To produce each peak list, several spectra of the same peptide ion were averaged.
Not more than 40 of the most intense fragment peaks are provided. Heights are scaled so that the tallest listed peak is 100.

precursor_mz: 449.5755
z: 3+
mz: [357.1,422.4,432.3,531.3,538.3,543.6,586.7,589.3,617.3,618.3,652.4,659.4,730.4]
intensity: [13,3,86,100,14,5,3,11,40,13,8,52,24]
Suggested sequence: [iTRAQ4plex]-FGMHAQVGTVR (near certain)
Modified residues: an iTRAQ 4-plex tag on the N-terminus | Chemical formula: C56[13C]3H95N18[15N]O15S | Matched intensity: 89% | Residues whose order the peaks leave open: F1-H4, G8-V10
Ions assigned: y4 (432.3), y5 (531.3), y6 (659.4), y7 (730.4), b4 (617.3), b10(2+) (586.7), a4 (589.3), b4 M+1 (618.3)

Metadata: Species sampled: Arabidopsis thaliana. The fragmentation method was CID. Fragment m/z values are accurate only to about 0.5.